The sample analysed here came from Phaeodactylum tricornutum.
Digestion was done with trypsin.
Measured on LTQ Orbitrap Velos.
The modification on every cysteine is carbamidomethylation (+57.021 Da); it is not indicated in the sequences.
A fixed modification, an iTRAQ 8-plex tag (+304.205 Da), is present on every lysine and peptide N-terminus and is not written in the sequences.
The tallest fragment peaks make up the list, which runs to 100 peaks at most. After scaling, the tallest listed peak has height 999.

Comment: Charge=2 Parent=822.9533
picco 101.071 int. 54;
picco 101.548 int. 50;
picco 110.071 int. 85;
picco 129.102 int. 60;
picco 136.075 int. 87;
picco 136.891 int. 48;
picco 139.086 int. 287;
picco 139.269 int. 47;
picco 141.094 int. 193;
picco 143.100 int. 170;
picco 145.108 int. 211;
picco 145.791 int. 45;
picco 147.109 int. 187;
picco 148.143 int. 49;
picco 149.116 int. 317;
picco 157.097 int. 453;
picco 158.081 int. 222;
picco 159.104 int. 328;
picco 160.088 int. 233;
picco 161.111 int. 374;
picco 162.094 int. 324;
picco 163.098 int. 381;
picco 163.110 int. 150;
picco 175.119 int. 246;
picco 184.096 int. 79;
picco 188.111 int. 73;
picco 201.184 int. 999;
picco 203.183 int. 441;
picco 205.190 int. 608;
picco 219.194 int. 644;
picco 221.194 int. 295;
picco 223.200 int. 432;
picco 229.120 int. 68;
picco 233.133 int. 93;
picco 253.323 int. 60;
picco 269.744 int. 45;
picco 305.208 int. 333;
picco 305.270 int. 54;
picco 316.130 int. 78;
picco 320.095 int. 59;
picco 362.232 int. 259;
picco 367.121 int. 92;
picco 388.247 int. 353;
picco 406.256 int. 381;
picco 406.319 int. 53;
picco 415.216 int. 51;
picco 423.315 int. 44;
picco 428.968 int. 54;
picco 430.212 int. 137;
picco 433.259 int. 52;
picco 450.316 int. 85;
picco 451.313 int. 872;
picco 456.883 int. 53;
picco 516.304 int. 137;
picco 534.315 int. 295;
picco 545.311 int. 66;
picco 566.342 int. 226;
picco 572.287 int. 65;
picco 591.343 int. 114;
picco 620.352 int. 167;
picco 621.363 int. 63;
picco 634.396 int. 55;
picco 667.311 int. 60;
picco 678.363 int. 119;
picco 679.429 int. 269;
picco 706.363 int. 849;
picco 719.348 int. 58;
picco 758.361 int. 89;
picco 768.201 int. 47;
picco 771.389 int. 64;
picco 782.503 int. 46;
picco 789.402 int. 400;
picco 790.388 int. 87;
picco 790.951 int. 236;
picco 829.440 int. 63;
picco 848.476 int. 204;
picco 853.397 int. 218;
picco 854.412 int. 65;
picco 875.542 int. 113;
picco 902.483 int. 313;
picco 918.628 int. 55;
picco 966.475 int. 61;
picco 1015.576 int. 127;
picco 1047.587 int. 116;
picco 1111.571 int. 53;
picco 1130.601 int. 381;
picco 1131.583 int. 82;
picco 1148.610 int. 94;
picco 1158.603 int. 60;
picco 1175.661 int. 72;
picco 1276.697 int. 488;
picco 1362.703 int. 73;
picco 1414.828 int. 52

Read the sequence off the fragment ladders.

The uncharged mass of the precursor at m/z 822.9533 (2+) is 1643.892 Da.

y series, read from the C-terminus, starting from water plus a proton (19.018):
y1 451.313: +432.295 = K(+304.21)
y2 566.342: +115.029 = D
y3 679.429: +113.087 = L/I
Spacing between the final y ion and MH+: 965.47 = a gap, left open

b series, reading in from the N-terminus, initial value a proton (1.007):
b1 406.256: +405.249 = T with the terminal +304.21
b2 534.315: +128.059 = Q
b3 591.343: +57.028 = G
b4 706.363: +115.020 = D
b5 853.397: +147.034 = M(+15.99)
b6 966.475: +113.078 = L/I
MH+ - H2O - last b ion: 660.41 = a gap, left open

We match the spectrum to TQGDM(+15.99)ILDK, calculated mass 1643.901 Da. Note that the steps do not separate L from I.

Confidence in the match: 0.99
Fragment matches: immonium Q (101.071) | cleaved tag (305.208) | y4-NH3++ (388.247) | b1 (406.256) | y1 (451.313) | b2-H2O (516.304) | b2 (534.315) | y2 (566.342) | b3 (591.343) | a4 (678.363) | y3 (679.429) | b4 (706.363) | b5-CH4SO (789.402) | parent-CH4SO++ (790.951) | b5 (853.397) | y5-CH4SO (875.542) | b6-CH4SO (902.483) | b6 (966.475) | y7-CH4SO (1047.587) | y7 (1111.571)